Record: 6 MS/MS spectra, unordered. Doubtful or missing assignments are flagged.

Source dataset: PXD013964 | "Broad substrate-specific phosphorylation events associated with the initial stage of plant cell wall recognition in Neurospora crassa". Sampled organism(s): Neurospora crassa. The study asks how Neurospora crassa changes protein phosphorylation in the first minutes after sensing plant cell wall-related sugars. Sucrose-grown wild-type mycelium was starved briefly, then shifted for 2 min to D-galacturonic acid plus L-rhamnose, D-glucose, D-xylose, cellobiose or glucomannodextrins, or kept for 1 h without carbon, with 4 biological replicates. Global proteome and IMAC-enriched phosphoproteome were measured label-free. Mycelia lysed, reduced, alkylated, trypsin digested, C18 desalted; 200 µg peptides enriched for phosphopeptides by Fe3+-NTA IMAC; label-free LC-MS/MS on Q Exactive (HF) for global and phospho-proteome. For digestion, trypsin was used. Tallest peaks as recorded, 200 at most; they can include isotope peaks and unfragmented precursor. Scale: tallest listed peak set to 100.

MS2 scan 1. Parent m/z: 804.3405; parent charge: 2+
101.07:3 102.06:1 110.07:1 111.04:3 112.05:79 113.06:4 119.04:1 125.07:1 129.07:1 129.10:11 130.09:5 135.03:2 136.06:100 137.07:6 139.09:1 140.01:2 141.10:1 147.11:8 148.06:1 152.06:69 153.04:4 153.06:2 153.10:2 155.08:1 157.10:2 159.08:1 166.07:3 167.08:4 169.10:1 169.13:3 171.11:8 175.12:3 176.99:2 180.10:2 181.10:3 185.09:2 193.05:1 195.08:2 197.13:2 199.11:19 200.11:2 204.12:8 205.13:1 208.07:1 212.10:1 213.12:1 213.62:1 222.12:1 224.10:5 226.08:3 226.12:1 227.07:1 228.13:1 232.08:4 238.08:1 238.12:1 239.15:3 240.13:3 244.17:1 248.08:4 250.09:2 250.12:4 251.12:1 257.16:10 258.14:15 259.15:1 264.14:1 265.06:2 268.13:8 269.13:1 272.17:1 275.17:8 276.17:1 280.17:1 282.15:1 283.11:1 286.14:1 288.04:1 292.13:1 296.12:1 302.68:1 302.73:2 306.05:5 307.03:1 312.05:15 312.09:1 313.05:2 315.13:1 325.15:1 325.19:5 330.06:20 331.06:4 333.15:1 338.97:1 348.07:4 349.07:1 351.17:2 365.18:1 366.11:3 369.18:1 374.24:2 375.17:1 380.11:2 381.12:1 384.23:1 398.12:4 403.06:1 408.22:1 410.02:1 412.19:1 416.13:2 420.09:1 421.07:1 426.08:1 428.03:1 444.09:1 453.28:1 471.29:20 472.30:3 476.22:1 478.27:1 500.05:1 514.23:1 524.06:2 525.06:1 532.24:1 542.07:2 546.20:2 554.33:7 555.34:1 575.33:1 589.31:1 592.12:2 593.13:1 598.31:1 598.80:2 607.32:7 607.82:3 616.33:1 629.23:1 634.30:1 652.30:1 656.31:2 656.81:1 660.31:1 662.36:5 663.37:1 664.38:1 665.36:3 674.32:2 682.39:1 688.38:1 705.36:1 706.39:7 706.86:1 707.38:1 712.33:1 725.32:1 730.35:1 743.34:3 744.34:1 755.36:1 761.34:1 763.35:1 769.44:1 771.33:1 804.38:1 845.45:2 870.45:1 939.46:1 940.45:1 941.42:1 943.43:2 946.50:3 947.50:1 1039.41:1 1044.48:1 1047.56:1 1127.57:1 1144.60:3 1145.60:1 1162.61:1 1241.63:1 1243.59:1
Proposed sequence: TPS(ph)PTTYQT(ph)PVQK
How sure: 99%
Intensity explained: 25%
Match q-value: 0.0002
Neutral mass: 1606.666 Da
Matched peaks: imm Q (101.07), y(1)-H2O (129.10), y(1)-NH3 (130.09), y(1) (147.11), a(2) (171.11), b(2)-H2O (181.10), b(2) (199.11), b(2) M+1 (200.11), y(2)-H2O (257.16), y(2)-NH3 (258.14), y(2)-NH3 M+1 (259.15), b(3)-H3PO4 (268.13), b(3)-H3PO4 M+1 (269.13), y(2) (275.17), int(PVQ) (325.19), b(4)-H3PO4 (365.18), b(3) (366.11), y(3) (374.24), y(4)-H2O (453.28), y(4) (471.29), y(4) M+1 (472.30), y(8)-NH3^2 (514.23), b(5)-H2O (546.20), y(5)-H3PO4 (554.33), y(5)-H3PO4 M+1 (555.34), y(5)-H2O (634.30), y(11)-H3PO4^2 (656.31), y(11)-H3PO4^2 M+1 (656.81), y(6)-H3PO4 (682.39), b(7)-H3PO4 (730.35), prec-H3PO4^2 (755.36), y(7)-H3PO4 (845.45), y(7) (943.43), y(8)-H3PO4 (946.50), y(8)-H3PO4 M+1 (947.50), b(9)-H3PO4 (1039.41), y(8) (1044.48), y(10)-H3PO4 (1144.60)

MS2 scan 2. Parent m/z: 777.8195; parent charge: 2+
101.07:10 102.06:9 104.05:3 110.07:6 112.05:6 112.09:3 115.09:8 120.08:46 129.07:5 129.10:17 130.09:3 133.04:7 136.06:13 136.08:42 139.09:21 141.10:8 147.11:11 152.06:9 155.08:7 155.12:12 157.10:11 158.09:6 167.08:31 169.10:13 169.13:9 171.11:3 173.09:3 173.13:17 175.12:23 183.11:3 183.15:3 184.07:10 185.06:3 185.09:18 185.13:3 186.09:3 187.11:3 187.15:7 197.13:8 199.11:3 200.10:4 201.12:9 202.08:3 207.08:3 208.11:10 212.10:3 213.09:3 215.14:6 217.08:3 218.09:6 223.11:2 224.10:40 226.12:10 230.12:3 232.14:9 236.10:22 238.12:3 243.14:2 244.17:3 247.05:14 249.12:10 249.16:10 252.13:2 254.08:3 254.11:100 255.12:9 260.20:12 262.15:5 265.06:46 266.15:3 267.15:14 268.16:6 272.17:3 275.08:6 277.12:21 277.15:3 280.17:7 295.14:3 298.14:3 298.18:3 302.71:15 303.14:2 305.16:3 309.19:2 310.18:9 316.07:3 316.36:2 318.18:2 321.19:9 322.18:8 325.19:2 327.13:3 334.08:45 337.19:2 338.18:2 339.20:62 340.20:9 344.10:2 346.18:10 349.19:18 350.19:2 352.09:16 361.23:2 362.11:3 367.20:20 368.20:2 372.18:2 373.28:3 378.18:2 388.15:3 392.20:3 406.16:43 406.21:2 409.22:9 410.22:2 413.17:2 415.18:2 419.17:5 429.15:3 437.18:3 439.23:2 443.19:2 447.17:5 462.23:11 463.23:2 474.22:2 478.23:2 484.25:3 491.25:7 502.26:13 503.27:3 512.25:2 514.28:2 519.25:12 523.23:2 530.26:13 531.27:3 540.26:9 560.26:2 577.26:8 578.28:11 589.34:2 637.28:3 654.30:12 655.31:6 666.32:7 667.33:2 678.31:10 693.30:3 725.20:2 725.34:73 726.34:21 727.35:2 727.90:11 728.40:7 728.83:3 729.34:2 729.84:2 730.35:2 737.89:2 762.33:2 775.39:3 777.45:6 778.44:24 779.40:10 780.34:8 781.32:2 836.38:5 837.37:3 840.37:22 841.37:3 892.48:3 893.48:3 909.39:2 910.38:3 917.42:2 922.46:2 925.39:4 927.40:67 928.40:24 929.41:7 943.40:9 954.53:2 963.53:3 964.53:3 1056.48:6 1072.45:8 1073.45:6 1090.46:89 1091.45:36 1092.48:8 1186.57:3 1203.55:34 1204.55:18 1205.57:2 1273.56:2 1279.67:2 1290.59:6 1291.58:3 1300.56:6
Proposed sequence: S(ph)PSLYSDANMSRF
How sure: 98%
Intensity explained: 48%
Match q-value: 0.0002
Neutral mass: 1553.624 Da
Matched peaks: imm M (104.05), imm R-NH3 (112.09), imm F (120.08), imm Y (136.08), int(PS-CO) (157.10), int(AN-CO) (158.09), b(2)-H3PO4 (167.08), int(SL-CO) (173.13), int(SL-H2O) (183.11), int(PS) (185.09), int(AN) (186.09), int(SL) (201.12), b(2)-H2O (247.05), int(LY-CO) (249.16), b(3)-H3PO4 (254.11), b(3)-H3PO4 M+1 (255.12), b(2) (265.06), int(LY) (277.15), int(PSL-H2O) (280.17), int(PSL) (298.18), y(2)-NH3 (305.16), y(2) (322.18), b(3)-H2O (334.08), b(3) (352.09), b(4)-H3PO4 (367.20), b(4)-H3PO4 M+1 (368.20), int(SDAN) (388.15), y(3) (409.22), y(3) M+1 (410.22), b(4)-H2O (447.17), b(5)-H3PO4 (530.26), b(5)-H3PO4 M+1 (531.27), y(4) (540.26), y(5) (654.30), y(5) M+1 (655.31), y(6) (725.34), y(6) M+1 (726.34), y(6) M+2 (727.35), prec-H3PO4^2 (728.83), y(7) (840.37), y(7) M+1 (841.37), y(8)-H2O (909.39), y(8)-NH3 (910.38), y(8) (927.40), y(8) M+1 (928.40), y(8) M+2 (929.41), y(9)-H2O (1072.45), y(9)-H2O M+1 (1073.45), y(9) (1090.46), y(10) (1203.55), y(10) M+1 (1204.55), y(11)-NH3 (1273.56), y(11) (1290.59), y(11) M+1 (1291.58)

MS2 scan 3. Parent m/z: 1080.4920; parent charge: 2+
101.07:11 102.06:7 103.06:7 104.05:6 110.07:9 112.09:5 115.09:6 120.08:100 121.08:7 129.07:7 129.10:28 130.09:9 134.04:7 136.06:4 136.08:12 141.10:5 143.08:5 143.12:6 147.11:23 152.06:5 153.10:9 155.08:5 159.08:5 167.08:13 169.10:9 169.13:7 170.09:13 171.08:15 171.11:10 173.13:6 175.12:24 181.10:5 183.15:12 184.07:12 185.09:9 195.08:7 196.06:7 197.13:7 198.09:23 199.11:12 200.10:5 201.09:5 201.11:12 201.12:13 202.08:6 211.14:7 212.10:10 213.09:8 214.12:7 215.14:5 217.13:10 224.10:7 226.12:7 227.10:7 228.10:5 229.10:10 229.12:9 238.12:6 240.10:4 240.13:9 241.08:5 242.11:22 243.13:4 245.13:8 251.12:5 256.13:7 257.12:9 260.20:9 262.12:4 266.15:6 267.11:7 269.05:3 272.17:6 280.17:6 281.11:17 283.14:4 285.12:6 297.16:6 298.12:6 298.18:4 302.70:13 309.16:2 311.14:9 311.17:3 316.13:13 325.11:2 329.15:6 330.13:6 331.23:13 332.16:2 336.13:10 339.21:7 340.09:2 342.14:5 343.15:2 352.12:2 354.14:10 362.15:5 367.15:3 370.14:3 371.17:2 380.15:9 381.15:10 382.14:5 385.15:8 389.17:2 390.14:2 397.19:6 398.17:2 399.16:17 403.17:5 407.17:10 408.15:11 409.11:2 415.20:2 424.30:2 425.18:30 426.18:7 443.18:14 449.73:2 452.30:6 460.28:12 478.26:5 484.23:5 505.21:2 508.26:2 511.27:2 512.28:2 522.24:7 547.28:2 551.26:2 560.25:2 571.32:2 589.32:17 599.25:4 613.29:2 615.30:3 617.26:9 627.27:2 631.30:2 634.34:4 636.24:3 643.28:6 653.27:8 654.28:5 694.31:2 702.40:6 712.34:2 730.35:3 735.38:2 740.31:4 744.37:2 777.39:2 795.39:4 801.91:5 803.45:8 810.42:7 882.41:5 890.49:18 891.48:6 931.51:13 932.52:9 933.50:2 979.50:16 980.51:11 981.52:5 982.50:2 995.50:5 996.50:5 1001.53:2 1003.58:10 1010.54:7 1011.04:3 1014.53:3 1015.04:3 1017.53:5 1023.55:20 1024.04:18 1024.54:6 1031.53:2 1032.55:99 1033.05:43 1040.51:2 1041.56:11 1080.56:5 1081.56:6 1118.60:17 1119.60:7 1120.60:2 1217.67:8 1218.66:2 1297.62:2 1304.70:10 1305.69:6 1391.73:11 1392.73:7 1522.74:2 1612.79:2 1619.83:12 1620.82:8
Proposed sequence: TS(ph)ASNPMSSVDLSTIEEALK
How sure: 60%
Competing matches: TSAS(ph)NPMSSVDLSTIEEALK, 25%; T(ph)SASNPMSSVDLSTIEEALK, 15%
Neutral mass: 2158.969 Da
Matched peaks under the best match: imm E (102.06), imm M (104.05), y(1)-H2O (129.10), y(1)-NH3 (130.09), y(1) (147.11), b(2)-H3PO4 (171.08), b(3)-H3PO4 (242.11), y(2) (260.20), b(2) (269.05), b(4)-H3PO4 (329.15), int(EEA) (330.13), y(3) (331.23), b(3) (340.09), int(NPM) (343.15), int(PMSS) (403.17), b(4)-H2O (409.11), y(4) (460.28), y(5)-H2O (571.32), y(5) (589.32), int(PMSSVD) (617.26), y(15)-NH3^2 (801.91), y(7) (803.45), y(15)^2 (810.42), y(8) (890.49), y(9) (1003.58), y(10) (1118.60), y(10) M+1 (1119.60), y(10) M+2 (1120.60), y(11) (1217.67), y(12) (1304.70), y(13) (1391.73), y(13) M+1 (1392.73), y(15) (1619.83), y(15) M+1 (1620.82)

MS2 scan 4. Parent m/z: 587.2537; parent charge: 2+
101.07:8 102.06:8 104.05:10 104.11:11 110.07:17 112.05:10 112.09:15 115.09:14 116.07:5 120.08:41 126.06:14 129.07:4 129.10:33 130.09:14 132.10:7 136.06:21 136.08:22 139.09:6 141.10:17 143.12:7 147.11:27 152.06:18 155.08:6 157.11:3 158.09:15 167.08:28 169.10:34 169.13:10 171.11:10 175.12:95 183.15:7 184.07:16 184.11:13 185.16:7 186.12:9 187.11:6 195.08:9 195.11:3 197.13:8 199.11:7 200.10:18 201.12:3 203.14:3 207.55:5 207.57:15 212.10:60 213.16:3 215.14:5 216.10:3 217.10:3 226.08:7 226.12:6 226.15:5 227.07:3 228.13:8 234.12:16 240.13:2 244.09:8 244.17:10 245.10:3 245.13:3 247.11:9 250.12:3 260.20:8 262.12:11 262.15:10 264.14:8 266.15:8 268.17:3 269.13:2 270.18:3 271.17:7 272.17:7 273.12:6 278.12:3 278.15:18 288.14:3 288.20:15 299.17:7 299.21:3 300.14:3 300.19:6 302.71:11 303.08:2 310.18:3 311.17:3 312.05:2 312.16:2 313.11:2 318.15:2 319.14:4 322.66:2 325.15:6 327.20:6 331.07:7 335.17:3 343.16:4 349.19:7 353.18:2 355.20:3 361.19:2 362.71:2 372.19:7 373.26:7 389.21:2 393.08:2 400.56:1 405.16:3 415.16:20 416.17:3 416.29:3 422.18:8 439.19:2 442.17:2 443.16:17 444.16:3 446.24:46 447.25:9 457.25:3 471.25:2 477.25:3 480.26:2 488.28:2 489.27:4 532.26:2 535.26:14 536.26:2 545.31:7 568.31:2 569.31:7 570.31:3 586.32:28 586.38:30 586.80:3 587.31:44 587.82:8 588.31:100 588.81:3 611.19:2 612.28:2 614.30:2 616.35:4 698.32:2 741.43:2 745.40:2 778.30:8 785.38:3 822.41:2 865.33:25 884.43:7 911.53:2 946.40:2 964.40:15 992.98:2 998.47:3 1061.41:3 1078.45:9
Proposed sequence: QDS(ph)FAVPAMK
How sure: 99%
Intensity explained: 17%
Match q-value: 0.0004
Neutral mass: 1172.493 Da
Matched peaks: a(1) (101.07), imm M (104.05), imm F (120.08), y(1)-H2O (129.10), y(1)-NH3 (130.09), y(1) (147.11), a(2) (216.10), b(2)-H2O (226.08), b(2)-NH3 (227.07), b(2) (244.09), b(2) M+1 (245.10), y(2) (278.15), b(3)-H3PO4 (313.11), y(3) (349.19), b(3)-H2O (393.08), y(4) (446.24), y(4) M+1 (447.25), y(5) (545.31), b(5)-H2O (611.19), y(6) (616.35)

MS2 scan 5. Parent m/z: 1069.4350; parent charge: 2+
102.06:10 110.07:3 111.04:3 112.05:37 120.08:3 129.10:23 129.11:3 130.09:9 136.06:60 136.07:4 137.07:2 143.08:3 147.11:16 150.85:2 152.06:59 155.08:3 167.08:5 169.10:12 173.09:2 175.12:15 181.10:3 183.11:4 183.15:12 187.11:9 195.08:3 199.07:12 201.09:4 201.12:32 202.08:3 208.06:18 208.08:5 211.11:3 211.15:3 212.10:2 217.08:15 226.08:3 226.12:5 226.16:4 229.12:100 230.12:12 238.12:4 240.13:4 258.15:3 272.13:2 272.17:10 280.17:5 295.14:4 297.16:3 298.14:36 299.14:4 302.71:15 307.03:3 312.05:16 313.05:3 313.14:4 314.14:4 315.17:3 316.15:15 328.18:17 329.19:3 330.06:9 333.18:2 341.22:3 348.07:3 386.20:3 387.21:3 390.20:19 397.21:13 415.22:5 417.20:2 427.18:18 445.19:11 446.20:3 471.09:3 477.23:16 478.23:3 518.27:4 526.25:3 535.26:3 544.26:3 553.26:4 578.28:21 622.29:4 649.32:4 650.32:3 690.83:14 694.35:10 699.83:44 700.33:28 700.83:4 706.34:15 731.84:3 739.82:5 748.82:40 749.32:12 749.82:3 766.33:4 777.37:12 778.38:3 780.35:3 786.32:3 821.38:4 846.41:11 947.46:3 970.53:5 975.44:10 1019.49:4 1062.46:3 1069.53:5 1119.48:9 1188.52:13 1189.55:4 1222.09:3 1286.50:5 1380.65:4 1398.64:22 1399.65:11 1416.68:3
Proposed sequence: VEVSEPLS(ph)GSES(ph)AGATSGGEK
How sure: 90%
Competing matches: VEVSEPLS(ph)GS(ph)ESAGATSGGEK, 10%
Intensity explained: 41%
Neutral mass: 2136.855 Da
Matched peaks under the best match: imm E (102.06), y(1)-H2O (129.10), y(1)-NH3 (130.09), y(1) (147.11), a(2) (201.12), int(SGG) (202.08), b(2)-H2O (211.11), b(2) (229.12), b(2) M+1 (230.12), y(2)-H2O (258.15), int(SEP) (314.14), y(3)-H2O (315.17), y(3)-NH3 (316.15), b(3) (328.18), b(3) M+1 (329.19), y(3) (333.18), y(4) (390.20), b(4)-H2O (397.21), b(4) (415.22), int(EVSE) (445.19), int(EVSE) M+1 (446.20), y(5) (477.23), y(5) M+1 (478.23), b(5)-H2O (526.25), b(5) (544.26), y(6) (578.28), y(7) (649.32), y(8) (706.34), y(16)-H3PO4^2 (748.82), y(16)-H3PO4^2 M+1 (749.32), y(16)-H3PO4^2 M+2 (749.82), y(9) (777.37), y(9) M+1 (778.38), y(10)-H3PO4 (846.41), y(11)-H3PO4 (975.44), y(12)-H3PO4 (1062.46), y(13)-H3PO4 (1119.48), y(14)-H3PO4 (1286.50)

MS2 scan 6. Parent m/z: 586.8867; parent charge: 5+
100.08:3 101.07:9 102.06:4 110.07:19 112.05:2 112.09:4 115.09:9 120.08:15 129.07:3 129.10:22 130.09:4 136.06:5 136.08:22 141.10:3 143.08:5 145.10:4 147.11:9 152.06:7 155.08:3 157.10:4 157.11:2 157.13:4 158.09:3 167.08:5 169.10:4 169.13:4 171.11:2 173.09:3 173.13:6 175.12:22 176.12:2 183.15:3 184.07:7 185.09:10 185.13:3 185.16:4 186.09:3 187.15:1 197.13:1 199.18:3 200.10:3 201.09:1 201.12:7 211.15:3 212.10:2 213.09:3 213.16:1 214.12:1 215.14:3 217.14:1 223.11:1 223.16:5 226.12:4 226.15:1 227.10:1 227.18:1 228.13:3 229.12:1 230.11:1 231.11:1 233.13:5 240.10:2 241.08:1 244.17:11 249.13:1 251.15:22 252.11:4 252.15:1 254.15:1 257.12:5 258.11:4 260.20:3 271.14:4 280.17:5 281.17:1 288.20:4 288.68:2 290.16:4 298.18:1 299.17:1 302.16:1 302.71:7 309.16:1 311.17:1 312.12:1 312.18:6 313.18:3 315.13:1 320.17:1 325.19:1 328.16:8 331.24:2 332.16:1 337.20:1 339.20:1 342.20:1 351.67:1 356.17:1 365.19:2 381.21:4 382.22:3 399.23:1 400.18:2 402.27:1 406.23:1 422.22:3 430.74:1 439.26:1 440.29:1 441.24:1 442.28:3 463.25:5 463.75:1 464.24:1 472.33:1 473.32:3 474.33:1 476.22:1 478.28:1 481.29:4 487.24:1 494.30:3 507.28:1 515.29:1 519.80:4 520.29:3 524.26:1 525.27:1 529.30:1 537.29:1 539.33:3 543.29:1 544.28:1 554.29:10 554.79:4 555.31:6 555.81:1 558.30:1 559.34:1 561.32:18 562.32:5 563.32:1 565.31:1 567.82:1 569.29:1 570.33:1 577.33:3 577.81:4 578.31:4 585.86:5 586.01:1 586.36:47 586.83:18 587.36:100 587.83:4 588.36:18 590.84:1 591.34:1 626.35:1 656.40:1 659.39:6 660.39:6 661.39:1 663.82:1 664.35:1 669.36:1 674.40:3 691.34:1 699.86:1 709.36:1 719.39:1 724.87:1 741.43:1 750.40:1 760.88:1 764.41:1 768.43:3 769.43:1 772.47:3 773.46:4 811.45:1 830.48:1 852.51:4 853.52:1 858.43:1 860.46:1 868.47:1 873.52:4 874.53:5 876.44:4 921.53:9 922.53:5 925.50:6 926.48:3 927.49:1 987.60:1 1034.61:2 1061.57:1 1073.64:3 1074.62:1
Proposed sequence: AAQEPS(ph)YQRPGSAAGGAAAAIGGHLPAFAR
How sure: 35%
Competing matches: AAQEPSY(ph)QRPGSAAGGAAAAIGGHLPAFAR, 30%; AAQEPSYQRPGS(ph)AAGGAAAAIGGHLPAFAR, 20%
Neutral mass: 2929.397 Da
Matched peaks under the best match: imm Q (101.07), imm E (102.06), imm H (110.07), imm R-NH3 (112.09), a(2) (115.09), imm F (120.08), imm Y (136.08), b(2) (143.08), y(1)-H2O (157.11), y(1)-NH3 (158.09), y(1) (175.12), y(1) M+1 (176.12), int(AGG) (186.09), int(AAG) (200.10), int(SAA-H2O) (212.10), int(AAA) (214.12), int(IGG) (228.13), int(SAA) (230.11), int(GGH) (252.11), int(AAGG) (257.12), b(3) (271.14), y(8)^3 (290.16), int(AIGG) (299.17), int(IGGH) (365.19), b(4) (400.18), y(7)^2 (406.23), y(9)^2 (463.25), y(10)^2 (519.80), y(5)-NH3 (544.28), y(11)^2 (555.31), y(11)^2 M+1 (555.81), y(5) (561.32), y(5) M+1 (562.32), y(5) M+2 (563.32), y(12)^2 (590.84), y(12)^2 M+1 (591.34), y(13)^2 (626.35), y(6) (674.40), y(7) (811.45), y(8) (868.47), y(9) (925.50)